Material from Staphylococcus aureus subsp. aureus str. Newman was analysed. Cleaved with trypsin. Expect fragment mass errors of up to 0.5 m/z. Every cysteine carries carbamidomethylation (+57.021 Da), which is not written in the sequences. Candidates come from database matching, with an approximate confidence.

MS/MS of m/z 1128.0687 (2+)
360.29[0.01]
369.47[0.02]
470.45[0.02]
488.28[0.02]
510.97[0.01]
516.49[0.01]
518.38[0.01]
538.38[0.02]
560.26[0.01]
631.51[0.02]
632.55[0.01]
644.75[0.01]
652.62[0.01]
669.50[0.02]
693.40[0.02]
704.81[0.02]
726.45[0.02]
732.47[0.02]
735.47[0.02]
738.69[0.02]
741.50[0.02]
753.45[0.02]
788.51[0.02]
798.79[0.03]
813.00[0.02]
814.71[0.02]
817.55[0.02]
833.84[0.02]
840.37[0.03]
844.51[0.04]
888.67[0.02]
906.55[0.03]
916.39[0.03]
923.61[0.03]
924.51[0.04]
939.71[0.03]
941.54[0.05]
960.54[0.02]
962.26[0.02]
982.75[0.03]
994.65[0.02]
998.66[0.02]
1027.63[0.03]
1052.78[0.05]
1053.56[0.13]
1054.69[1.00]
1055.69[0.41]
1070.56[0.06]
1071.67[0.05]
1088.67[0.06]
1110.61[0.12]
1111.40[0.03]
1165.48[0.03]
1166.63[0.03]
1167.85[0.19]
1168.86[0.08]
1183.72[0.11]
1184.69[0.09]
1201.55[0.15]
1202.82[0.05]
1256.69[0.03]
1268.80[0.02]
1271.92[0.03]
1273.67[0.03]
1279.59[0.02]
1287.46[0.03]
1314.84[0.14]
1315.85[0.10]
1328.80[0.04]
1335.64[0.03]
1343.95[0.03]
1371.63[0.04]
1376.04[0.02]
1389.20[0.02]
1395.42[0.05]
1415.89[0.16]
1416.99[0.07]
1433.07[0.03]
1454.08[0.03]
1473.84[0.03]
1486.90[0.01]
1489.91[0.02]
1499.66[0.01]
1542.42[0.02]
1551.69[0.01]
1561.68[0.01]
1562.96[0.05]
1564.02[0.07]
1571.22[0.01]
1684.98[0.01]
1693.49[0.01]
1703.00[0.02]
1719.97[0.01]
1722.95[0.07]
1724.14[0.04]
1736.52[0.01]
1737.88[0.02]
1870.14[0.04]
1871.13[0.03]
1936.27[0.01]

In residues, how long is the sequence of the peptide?
19 residues in total.

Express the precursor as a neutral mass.
The m/z less the proton mass (1.00728), all multiplied by 2, is 2254.123 Da.

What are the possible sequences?
QADAFCFTFIPLNVIDTFK(+8)
Conf.: 99%

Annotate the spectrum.
y(4) at 518.38; b(7) at 840.37; y(7) at 844.51; b(8)-NH3 at 924.51; y(8)-H2O at 939.71; b(8) at 941.54; y(9) at 1054.69; y(9)+i at 1055.69; b(9)-H2O at 1070.56; b(9) at 1088.67; y(10) at 1167.85; y(10)+i at 1168.86; b(10)-H2O at 1183.72; b(10)-H2O+i at 1184.69; b(10) at 1201.55; y(11) at 1314.84; y(11)+i at 1315.85; y(12) at 1415.89; y(12)+i at 1416.99; y(13) at 1562.96; y(14) at 1722.95; y(14)+i at 1724.14; y(15) at 1870.14; y(15)+i at 1871.13

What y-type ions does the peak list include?
y4, y7, y9, y10, y11, y12, y13, y14 and y15.